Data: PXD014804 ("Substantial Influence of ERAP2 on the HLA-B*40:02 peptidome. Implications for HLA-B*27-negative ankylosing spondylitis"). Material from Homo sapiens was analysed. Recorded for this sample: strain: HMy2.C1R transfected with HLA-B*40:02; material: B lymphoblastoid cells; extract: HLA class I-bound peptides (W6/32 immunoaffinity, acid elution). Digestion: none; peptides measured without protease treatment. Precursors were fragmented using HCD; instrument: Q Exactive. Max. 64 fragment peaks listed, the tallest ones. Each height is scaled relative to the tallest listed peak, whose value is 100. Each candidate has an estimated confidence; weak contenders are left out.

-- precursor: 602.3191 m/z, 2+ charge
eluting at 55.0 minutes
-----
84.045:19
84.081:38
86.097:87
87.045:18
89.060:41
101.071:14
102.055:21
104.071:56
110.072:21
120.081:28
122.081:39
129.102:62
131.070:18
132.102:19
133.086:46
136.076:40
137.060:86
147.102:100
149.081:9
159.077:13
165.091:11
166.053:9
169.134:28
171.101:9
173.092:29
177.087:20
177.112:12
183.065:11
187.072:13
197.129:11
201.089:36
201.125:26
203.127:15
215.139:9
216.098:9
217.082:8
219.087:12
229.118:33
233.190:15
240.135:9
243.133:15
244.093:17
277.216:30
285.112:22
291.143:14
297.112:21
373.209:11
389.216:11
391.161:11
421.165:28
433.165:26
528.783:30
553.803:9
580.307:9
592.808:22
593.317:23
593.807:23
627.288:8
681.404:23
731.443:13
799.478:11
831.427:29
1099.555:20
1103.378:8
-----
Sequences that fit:
  AELEKLM[Oxidation]PVSA (probable)
Modified residues: oxidation on M7
Formula: C52H90N12O18S
Precursor error: +1.6 ppm
From protein: M-phase phosphoprotein 8 (MPHOSPH8, Q99549)
Protein positions: 373-383
Observed mass: 1202.624 Da
Peak labels: 84.05: immonium E-H2O, 84.08: immonium K-NH3, 86.10: immonium L/I, 102.06: immonium E, 159.08: y2-H2O, 173.09: a2, 177.09: y2, 201.09: b2, 373.21: y4, 593.32: parent-H2O++, 593.81: parent-NH3++, 831.43: b7